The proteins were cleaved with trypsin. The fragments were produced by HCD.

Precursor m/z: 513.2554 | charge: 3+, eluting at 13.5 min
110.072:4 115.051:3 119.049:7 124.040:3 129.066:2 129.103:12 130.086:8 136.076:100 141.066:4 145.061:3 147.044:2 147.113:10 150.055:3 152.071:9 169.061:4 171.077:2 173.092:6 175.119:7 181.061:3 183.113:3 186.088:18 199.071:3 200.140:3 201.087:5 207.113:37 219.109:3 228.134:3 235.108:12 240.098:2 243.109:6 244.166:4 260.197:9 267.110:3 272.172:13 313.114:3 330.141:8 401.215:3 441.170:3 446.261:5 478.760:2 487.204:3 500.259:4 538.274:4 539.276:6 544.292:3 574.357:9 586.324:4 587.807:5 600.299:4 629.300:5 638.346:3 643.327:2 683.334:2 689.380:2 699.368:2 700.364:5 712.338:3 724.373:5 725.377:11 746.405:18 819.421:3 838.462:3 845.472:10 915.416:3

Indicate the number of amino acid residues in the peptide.
15 residues in total.

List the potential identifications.
#1 YAESGGQVGDKGELK (prob. 99%)

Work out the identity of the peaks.
115.051 int GG, 129.103 y_1-H2O, 130.086 y_1-NH3, 136.076 imm(Y), 145.061 int SG, 147.113 y_1, 173.092 int AE-CO, 186.088 int GQ, 200.140 int QV-CO, 201.087 int AE, 207.113 a_2, 228.134 int QV, 235.108 b_2, 243.109 int GGQ, 260.197 y_2, 330.141 int SGGQ, 446.261 y_4, 478.760 y_9-NH3(2+), 544.292 y_11(2+), 574.357 y_5, 587.807 y_12(2+), 643.327 y_13-H2O(2+), 689.380 y_6, 746.405 y_7, 845.472 y_8

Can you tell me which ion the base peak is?
Ion imm(Y) is the peak at m/z 136.076: the immonium ion of tyrosine.